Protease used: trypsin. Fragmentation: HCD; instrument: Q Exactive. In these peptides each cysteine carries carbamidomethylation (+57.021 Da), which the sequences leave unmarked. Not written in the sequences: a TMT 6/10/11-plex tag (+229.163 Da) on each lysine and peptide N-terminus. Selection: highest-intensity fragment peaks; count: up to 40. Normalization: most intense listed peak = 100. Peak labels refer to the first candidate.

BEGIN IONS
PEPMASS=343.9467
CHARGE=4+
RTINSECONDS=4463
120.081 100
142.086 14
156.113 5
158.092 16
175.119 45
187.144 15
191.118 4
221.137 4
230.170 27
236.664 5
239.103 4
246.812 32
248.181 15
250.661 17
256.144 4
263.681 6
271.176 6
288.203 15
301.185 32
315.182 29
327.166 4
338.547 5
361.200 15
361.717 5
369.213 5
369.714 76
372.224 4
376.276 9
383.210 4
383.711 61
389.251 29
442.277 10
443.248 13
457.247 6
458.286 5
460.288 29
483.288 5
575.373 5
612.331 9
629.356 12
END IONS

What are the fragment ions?
y1 +R = 175.119, y2 +I = 288.203, y3 +T = 389.251, y4 +A = 460.288, b2^2 +NR = 250.661, b3 +E = 629.356, b3^2 = 315.182, b4^2 +H = 383.711, b4^3 = 256.144, b5^2 +F = 457.247, y1-NH3 = 158.092, y2-NH3 = 271.176, y3-NH3 = 372.224, y4-H2O = 442.277, b2-NH3 = 483.288, b3-NH3 = 612.331, immonium F = 120.081, cleaved tag = 230.170

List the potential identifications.
NREHFATIR
Probability: 0.99

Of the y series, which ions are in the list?
y1, y2, y3 and y4.

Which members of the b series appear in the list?
b2, b3, b4 and b5.

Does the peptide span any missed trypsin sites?
1 altogether: after R2.